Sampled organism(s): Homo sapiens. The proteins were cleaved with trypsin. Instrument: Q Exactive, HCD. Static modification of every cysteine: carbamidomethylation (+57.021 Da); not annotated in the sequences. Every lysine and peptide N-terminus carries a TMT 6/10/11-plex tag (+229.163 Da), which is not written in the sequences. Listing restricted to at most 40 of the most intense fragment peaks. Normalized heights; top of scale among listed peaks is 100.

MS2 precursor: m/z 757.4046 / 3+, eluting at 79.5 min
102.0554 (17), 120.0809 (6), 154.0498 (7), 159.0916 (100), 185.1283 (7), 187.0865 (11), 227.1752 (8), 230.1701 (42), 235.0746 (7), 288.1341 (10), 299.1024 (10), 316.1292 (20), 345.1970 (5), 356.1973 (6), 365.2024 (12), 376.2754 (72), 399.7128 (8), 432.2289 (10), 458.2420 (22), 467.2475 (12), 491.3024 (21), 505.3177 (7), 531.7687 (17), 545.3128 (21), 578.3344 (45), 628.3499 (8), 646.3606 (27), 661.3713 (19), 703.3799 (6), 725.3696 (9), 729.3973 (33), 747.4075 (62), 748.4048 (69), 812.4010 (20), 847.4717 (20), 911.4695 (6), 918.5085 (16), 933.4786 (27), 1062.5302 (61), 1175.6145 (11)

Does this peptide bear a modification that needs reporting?
Yes, the peptide bears oxidation on M13.

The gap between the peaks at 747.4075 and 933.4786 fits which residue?
Spacing 186.0711 -> tryptophan (W), residue mass 186.0793.

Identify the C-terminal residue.
K, that is, lysine.

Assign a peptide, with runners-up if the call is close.
DSITTWEILAVSM[Oxidation]SDK
Est. probability: 99%

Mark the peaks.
{"immonium E": 102.0554, "immonium W": 159.0916, "internal-LA": 185.1283, "internal-IL": 227.1752, "cleaved tag": 230.1701, "internal-SM[Oxidation]": 235.0746, "internal-TW": 288.1341, "internal-WE": 316.1292, "b1+": 345.1970, "y1+": 376.2754, "b2+": 432.2289, "y2+": 491.3024, "b3+": 545.3128, "y3+": 578.3344, "b4-H2O+": 628.3499, "b4+": 646.3606, "y4-CH4SO+": 661.3713, "y4+": 725.3696, "b5-H2O+": 729.3973, "b5+": 747.4075, "y5-CH4SO+": 748.4048, "y5+": 812.4010, "y6-CH4SO+": 847.4717, "y6+": 911.4695, "y7-CH4SO+": 918.5085, "b6+": 933.4786, "b7+": 1062.5302, "b8+": 1175.6145}

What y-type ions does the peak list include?
y1, y2, y3, y4, y5 and y6.

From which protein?
Complement C3 (C3, P01024), residues 797 to 812.